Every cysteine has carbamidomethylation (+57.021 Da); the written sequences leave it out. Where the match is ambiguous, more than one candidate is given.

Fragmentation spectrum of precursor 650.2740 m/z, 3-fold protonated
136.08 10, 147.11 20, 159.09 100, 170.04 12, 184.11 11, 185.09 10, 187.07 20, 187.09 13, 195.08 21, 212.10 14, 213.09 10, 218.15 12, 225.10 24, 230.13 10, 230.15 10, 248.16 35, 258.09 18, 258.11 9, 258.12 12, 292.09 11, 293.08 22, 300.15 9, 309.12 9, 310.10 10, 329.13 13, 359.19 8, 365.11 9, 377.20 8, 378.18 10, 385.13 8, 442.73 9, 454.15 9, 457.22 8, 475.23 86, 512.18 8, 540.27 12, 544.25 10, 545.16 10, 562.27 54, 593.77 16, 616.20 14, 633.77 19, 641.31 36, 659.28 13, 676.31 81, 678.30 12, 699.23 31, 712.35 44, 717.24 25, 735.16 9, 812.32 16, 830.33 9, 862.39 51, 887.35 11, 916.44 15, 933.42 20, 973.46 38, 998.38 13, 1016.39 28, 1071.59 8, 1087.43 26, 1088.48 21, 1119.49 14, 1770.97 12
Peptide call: SHCCATLGEAWNSPCAK, probability 0.99
Formula: C79H121N25O27S3
Theoretical neutral mass: 1947.8026 Da
Precursor mass error: -1.2 ppm
Explained intensity: 62%
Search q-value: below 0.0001
Organism: Dicentrarchus labrax
Peaks accounted for: y1 147.11; y2 218.15; y3 378.18; y4 475.23; y5 562.27; y6 676.31; y7 862.39; y8 933.42; y10 1119.49; b2 225.10; b3 385.13; b4 545.16; b5 616.20; b6 717.24; b7 830.33; b8 887.35; b9 1016.39; b10 1087.43; y4-H2O 457.22; y5-H2O 544.25; y6-NH3 659.28; b6-H2O 699.23; b7-H2O 812.32; b9-H2O 998.38; int. SP 185.09; int. GE 187.07; int. AW-CO 230.13; int. PC 258.09; int. GEA 258.11; int. AW 258.12; int. LGE 300.15; int. PCA 329.13; imm. W 159.09

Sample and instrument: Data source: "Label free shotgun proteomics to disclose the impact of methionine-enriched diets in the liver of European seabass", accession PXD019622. Sample origin: Dicentrarchus labrax. Sample details: material: liver; time: 85 days of feeding. The digestion used trypsin. These spectra were measured on Q Exactive.